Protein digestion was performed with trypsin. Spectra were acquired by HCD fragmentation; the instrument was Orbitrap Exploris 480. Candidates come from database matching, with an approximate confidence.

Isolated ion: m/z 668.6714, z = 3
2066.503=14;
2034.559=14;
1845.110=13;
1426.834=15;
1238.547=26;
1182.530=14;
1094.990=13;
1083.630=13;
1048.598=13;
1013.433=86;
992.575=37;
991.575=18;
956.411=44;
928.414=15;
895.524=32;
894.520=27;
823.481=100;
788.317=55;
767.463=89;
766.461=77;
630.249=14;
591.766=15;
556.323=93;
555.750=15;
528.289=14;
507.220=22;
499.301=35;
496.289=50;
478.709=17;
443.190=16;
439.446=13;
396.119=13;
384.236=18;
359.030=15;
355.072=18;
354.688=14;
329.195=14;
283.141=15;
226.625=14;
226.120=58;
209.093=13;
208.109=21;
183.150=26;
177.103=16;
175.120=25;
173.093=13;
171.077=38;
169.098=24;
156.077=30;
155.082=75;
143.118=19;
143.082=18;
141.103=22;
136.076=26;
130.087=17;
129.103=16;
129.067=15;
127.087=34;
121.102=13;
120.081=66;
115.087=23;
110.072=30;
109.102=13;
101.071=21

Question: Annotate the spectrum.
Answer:
  101.071 internal AG-CO
  127.087 internal GP-CO
  129.067 internal AG
  141.103 internal PA-CO
  155.082 internal GP
  169.098 internal PA
  175.120 y1+
  226.120 internal GPA
  283.141 internal GPAG
  384.236 y4-H2O+
  443.190 b9++
  478.709 b10++
  496.289 y11++
  499.301 y5+
  507.220 b11++
  555.750 b12++
  556.323 y6+
  630.249 b6+
  766.461 y8+
  788.317 b8+
  823.481 y9+
  894.520 y10+
  928.414 a10+
  956.411 b10+
  991.575 y11+
  1013.433 b11+
  1048.598 y12+
  1238.547 b14+

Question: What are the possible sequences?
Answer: {"N[Deamidated]GDRGETGPAGPAGPIGPVGAR": 0.85}